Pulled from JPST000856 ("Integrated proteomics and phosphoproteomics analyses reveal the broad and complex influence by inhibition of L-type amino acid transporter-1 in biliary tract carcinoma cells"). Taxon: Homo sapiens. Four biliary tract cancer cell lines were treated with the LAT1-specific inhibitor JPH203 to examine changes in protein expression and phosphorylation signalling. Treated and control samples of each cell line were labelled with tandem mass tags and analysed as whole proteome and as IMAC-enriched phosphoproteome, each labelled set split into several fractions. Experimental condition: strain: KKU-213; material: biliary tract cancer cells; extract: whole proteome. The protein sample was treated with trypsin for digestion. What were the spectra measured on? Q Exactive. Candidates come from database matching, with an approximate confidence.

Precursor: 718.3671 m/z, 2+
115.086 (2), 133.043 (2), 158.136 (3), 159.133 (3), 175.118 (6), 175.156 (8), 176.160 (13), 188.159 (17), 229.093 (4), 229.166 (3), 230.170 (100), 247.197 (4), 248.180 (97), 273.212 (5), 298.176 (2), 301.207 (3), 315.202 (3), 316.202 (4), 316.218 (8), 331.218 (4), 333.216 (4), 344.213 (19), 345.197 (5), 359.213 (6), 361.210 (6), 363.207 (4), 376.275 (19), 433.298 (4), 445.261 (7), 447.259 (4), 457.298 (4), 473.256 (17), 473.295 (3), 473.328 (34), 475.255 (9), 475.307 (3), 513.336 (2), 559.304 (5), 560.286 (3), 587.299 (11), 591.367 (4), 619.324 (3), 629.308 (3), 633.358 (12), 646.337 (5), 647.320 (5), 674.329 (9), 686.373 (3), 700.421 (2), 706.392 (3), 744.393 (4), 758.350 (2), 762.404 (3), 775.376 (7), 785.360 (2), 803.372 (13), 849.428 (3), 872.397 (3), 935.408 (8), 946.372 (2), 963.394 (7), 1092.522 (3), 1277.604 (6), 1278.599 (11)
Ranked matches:
#1 [TMT6plex]-NENSEC[Carbamidomethyl]PK[TMT6plex] [secure, 99%]
Mods: a TMT 6/10/11-plex tag on the N-terminus, carbamidomethylation on C6 and a TMT 6/10/11-plex tag on K8 | Bonds covered: 7 of 7 | From protein: RNA-binding protein 28 (RBM28, Q9NW13) | Position in protein: 92-99 | Measured neutral mass: 1434.720 Da | Residues the ladder does not order: none
Matched peaks: 133.043 [Imm-C(cam)], 230.170 [cleaved tag], 316.218 [a1], 344.213 [b1], 376.275 [y1], 445.261 [a2], 473.256 [b2], 473.328 [y2], 559.304 [a3], 587.299 [b3], 633.358 [y3], 646.337 [a4], 674.329 [b4], 744.393 [y4-H2O], 762.404 [y4], 775.376 [a5], 785.360 [b5-H2O], 803.372 [b5], 849.428 [y5], 946.372 [b6-NH3], 1092.522 [y7]